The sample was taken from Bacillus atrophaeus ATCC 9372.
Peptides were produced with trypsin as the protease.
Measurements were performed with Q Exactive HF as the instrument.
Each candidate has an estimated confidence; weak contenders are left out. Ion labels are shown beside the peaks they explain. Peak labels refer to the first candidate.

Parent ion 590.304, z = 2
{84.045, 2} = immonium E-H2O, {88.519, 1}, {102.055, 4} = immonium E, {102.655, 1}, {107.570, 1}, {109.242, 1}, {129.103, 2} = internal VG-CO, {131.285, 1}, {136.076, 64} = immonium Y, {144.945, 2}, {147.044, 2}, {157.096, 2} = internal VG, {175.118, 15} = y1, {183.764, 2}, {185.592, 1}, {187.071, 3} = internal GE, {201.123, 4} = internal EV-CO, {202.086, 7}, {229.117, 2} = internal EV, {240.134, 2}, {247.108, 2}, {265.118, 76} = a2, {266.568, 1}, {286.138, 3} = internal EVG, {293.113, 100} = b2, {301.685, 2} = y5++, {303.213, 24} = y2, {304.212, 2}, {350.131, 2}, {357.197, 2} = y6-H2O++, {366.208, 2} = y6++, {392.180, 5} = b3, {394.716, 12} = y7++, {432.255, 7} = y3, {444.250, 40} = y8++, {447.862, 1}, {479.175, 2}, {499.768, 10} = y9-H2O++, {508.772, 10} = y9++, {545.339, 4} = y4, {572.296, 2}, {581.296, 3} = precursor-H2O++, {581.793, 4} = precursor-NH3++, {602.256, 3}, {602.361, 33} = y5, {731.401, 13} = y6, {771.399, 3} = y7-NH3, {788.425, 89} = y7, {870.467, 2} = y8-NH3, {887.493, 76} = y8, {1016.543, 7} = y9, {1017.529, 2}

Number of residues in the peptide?
Residue count: 10.

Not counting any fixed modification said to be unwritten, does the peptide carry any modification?
No, there is none to report.

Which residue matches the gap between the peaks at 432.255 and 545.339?
The observed gap, 113.084, agrees with the residue mass of leucine or isoleucine (L/I), 113.084.

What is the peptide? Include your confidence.
1. YEVGEGIEKR 99%